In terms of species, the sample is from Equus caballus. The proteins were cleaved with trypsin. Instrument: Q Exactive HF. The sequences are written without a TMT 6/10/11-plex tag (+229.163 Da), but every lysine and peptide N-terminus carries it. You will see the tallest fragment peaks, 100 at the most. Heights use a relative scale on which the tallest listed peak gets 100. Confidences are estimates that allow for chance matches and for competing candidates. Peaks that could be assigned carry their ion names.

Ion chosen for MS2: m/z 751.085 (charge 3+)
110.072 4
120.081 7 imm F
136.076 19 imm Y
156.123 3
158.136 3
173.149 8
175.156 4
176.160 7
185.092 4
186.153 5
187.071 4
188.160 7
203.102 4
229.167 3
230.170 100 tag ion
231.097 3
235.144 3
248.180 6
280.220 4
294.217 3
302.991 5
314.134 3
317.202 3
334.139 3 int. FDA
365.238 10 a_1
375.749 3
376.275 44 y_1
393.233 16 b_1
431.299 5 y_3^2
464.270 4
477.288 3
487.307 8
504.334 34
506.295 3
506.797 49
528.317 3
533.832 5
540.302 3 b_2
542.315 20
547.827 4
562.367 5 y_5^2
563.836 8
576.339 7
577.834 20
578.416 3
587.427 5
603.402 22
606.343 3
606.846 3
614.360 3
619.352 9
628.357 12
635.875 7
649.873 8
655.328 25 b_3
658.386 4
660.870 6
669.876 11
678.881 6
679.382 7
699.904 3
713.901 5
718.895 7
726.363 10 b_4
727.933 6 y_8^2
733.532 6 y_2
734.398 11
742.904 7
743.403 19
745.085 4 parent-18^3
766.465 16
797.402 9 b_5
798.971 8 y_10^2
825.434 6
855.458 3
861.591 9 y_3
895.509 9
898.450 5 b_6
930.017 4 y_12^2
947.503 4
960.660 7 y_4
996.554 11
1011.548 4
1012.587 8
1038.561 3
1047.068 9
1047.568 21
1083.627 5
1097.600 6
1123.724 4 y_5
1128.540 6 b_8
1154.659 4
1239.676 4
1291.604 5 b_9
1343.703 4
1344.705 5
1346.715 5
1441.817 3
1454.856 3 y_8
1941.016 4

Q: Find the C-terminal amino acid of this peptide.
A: Lysine, written K.

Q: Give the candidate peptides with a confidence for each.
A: YFDAATTEYVQKK
Estimated probability: 0.99
Not ruled out: none

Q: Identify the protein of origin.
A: Fructose-1,6-bisphosphatase isozyme 2 (FBP2, F6YTD3), residues 219 to 231 (other genes whose proteins hold it: 1).

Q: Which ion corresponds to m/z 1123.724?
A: Ion y_5 is the peak at m/z 1123.724: the last 5 residues (YVQKK), charge 1+.